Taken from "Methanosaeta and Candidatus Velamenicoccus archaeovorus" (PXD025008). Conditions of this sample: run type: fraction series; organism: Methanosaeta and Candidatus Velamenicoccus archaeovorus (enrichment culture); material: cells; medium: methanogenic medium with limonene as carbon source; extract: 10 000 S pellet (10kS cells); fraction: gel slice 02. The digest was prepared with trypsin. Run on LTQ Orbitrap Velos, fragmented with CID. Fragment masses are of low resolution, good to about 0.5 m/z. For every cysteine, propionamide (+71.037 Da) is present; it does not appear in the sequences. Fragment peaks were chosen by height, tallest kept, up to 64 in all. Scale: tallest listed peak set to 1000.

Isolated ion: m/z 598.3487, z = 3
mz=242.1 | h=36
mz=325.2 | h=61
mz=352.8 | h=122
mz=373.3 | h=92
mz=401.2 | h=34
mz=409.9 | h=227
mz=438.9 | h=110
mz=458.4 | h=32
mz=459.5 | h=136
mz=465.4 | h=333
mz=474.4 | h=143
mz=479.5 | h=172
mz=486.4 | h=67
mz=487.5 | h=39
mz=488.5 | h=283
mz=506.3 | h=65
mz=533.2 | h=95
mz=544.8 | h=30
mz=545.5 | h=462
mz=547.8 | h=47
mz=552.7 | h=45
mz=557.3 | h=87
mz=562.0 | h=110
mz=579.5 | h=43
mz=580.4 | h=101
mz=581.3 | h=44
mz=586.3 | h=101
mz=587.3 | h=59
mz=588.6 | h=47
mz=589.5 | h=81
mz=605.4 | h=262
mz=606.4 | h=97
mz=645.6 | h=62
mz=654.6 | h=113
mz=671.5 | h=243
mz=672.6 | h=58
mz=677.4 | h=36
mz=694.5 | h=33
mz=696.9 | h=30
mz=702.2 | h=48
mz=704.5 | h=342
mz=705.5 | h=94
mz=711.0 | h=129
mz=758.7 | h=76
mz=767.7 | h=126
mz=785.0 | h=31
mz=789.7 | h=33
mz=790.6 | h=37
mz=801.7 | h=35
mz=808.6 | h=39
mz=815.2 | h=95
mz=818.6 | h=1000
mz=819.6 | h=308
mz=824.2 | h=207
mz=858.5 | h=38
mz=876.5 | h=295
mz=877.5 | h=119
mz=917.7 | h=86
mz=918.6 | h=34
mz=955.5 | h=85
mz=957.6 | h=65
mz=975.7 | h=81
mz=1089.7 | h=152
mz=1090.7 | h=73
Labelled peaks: [(373.3, "y3 +LLK"), (486.4, "y4 +I"), (557.3, "y5 +A"), (671.5, "y6 +N"), (818.6, "y7 +F"), (409.9, "y7(2+)"), (917.7, "y8 +V"), (459.5, "y8(2+)"), (1089.7, "y10 +N[+0.9840]G"), (545.5, "y10(2+)"), (785.0, "y15(2+)"), (506.3, "b5"), (605.4, "b6 +V"), (704.5, "b7 +V"), (352.8, "b7(2+)"), (876.5, "b9 +N[+0.9840]G"), (438.9, "b9(2+)"), (975.7, "b10 +V"), (488.5, "b10(2+)"), (562.0, "b11(2+) +F"), (654.6, "b13(2+) +NA"), (711.0, "b14(2+) +I"), (767.7, "b15(2+) +L"), (824.2, "b16(2+) +L"), (858.5, "b9-H2O"), (815.2, "b16-H2O(2+)"), (479.5, "b10-H2O(2+) or y9-NH3(2+)"), (606.4, "b6 13C"), (672.6, "y6 13C"), (705.5, "b7 13C"), (819.6, "y7 13C"), (877.5, "b9 13C"), (918.6, "y8 13C"), (1090.7, "y10 13C")]
What it could be:
#1 SHPLAVVN[+0.9840]GVFNAILLK	98%
Mods: deamidation on N8
Elemental formula: C84H137N21O22
Monoisotopic mass: 1792.0247 Da
Precursor mass error: -0.2 ppm
Bonds covered: 12 of 16
Observed mass: 1792.024 Da
Order taken from the database: S1-H2, P3-A5, N8-G9